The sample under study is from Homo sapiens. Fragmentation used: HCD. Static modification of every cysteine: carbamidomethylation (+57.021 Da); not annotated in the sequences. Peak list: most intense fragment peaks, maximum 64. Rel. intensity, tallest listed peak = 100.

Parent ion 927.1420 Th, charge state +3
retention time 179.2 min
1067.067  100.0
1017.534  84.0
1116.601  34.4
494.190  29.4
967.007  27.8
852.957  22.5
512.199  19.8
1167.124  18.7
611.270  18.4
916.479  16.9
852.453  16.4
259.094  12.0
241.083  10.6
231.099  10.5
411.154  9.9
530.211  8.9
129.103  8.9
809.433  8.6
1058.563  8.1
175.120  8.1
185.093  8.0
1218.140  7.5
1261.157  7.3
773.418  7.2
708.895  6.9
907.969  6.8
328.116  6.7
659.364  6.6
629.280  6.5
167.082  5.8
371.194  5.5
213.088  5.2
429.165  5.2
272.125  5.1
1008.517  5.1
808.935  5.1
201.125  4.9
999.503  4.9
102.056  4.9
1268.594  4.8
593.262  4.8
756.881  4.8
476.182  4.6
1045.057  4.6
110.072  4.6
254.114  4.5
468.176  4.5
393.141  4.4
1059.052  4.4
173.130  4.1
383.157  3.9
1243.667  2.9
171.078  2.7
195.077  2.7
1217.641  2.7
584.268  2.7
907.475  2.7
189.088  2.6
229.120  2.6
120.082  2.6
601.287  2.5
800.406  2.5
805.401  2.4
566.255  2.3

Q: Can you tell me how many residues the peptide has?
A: 26 residues.

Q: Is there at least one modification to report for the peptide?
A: Negative.

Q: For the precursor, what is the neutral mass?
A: 2778.404 Da = 3 × (m/z − 1.00728).

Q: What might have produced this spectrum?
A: EESTTVVTTQSAEVGAAETTLTELRR
Reliability: 0.99
Not ruled out: none found

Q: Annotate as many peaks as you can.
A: a1 at 102.056, internal ST-H2O at 171.078, internal TV-CO at 173.130, y1 at 175.120, internal ST at 189.088, internal TV at 201.125, internal EV at 229.120, a2 at 231.099, b2-H2O at 241.083, internal AAE-H2O at 254.114, b2 at 259.094, internal AAE at 272.125, b3-H2O at 328.116, b4-H2O at 429.165, b5-H2O at 530.211, b6-H2O at 629.280, y12++ at 659.364, y13++ at 708.895, y14++ at 773.418, y15++ at 808.935, y15++ 13C at 809.433, y16++ at 852.453, y16++ 13C at 852.957, y17-H2O++ at 907.475, y17-NH3++ at 907.969, y17++ at 916.479, y18++ at 967.007, y19-H2O++ at 1008.517, y19++ at 1017.534, y20-NH3++ at 1058.563, y20++ at 1067.067, y21++ at 1116.601, y22++ at 1167.124, y23++ at 1217.641, y23++ 13C at 1218.140, y11-NH3 at 1243.667, y24++ at 1261.157

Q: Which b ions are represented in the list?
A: b2.

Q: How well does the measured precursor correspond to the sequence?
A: We calculate m/z 927.1367, so the error is +5.7 ppm.